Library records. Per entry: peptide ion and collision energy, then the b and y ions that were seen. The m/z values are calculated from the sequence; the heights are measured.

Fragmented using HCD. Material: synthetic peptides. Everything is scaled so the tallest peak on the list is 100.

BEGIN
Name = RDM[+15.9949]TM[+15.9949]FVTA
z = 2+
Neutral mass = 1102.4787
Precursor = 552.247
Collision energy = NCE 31
#	peak_mz	RA	Annotation
1	191.103	80	y2
2	260.613	2	b4 2+
3	272.135	1	b2
4	290.171	1	y3
5	334.131	34	b5 2+
6	407.665	6	b6 2+
7	419.171	2	b3
8	457.199	1	b7 2+
9	507.723	25	b8 2+
10	520.218	13	b4
11	667.254	92	b5
12	814.322	100	b6
13	913.391	54	b7
14	1014.438	2	b8
END

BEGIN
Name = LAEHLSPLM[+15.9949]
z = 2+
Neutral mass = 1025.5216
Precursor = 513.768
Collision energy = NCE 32
#	peak_mz	RA	Annotation
1	166.053	100	y1
2	185.128	4	b2
3	279.137	12	y2
4	326.177	3	b6 2+
5	374.703	7	b7 2+
6	376.190	19	y3
7	451.230	18	b4
8	463.222	5	y4
9	564.314	24	b5
10	651.346	39	b6
11	713.365	1	y6
12	748.399	12	b7
13	842.408	1	y7
14	861.483	18	b8
15	913.445	3	y8
END

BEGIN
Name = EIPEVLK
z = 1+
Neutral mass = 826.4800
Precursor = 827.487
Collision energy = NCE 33
#	peak_mz	RA	Annotation
1	147.113	5	y1
2	243.134	3	b2
3	260.197	12	y2
4	340.187	3	b3
5	359.265	15	y3
6	469.229	7	b4
7	568.298	16	b5
8	585.361	100	y5
9	681.382	4	b6
10	698.445	4	y6
END

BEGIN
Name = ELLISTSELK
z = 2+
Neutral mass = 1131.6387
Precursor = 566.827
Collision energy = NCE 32
#	peak_mz	RA	Annotation
1	147.113	6	y1
2	243.134	52	b2
3	260.197	13	y2
4	356.218	16	b3
5	389.239	4	y3
6	476.271	10	y4
7	577.319	15	y5
8	664.351	100	y6
9	777.435	48	y7
10	890.519	30	y8
END

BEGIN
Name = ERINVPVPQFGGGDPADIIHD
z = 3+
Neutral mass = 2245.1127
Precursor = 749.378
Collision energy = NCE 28
#	peak_mz	RA	Annotation
1	134.045	1	y1
2	271.104	13	y2
3	306.677	2	b5 2+
4	355.203	12	b6 2+
5	384.188	5	y3
6	390.698	8	y7 2+
7	404.737	1	b7 2+
8	448.211	1	y8 2+
9	453.264	2	b8 2+
10	497.272	3	y4
11	513.278	2	b4
12	517.293	3	b9 2+
13	533.744	1	y11 2+
14	590.827	5	b10 2+
15	607.278	5	y12 2+
16	612.346	21	b5
17	619.338	2	b11 2+
18	709.399	1	b6
19	719.833	67	y14 2+
20	780.389	22	y7
21	808.468	100	b7
22	817.894	3	y16 2+
23	895.416	3	y8
24	952.437	4	y9
25	1009.458	9	y10
26	1033.579	14	b9
27	1066.480	21	y11
28	1180.647	2	b10
29	1213.548	17	y12
30	1438.660	5	y14
31	1466.739	2	b14
END

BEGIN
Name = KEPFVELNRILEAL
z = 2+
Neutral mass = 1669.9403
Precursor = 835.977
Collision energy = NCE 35
#	peak_mz	RA	Annotation
1	132.102	19	y1
2	203.139	22	y2
3	258.145	33	b2
4	332.182	4	y3
5	355.198	4	b3
6	502.266	6	b4
7	557.306	9	b9 2+
8	601.334	7	b5
9	613.848	6	b10 2+
10	670.390	6	b11 2+
11	707.409	22	y12 2+
12	714.451	10	y6
13	730.377	3	b6
14	734.912	10	b12 2+
15	770.430	9	b13 2+
16	828.494	32	y7
17	843.461	3	b7
18	941.578	46	y8
19	1070.620	88	y9
20	1113.605	4	b9
21	1169.689	74	y10
22	1316.757	32	y11
23	1339.773	1	b11
24	1413.810	100	y12
25	1542.853	6	y13
END

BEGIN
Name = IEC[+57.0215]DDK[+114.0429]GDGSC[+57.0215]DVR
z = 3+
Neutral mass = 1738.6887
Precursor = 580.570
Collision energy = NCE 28
#	peak_mz	RA	Annotation
1	175.119	8	y1
2	243.134	42	b2
3	274.187	14	y2
4	275.126	3	y4 2+
5	318.642	3	y5 2+
6	347.153	2	y6 2+
7	389.214	8	y3
8	403.165	5	b3
9	433.177	2	y8 2+
10	438.182	2	b6 2+
11	524.206	3	b8 2+
12	549.245	18	y4
13	554.246	13	y9 2+
14	596.233	1	b10 2+
15	611.759	13	y10 2+
16	633.218	12	b5
17	636.277	14	y5
18	669.273	14	y11 2+
19	693.298	41	y6
20	749.288	100	y12 2+
21	808.325	18	y7
22	813.810	43	y13 2+
23	865.347	50	y8
24	875.356	2	b6
25	1107.485	6	y9
26	1222.512	3	y10
27	1337.539	2	y11
END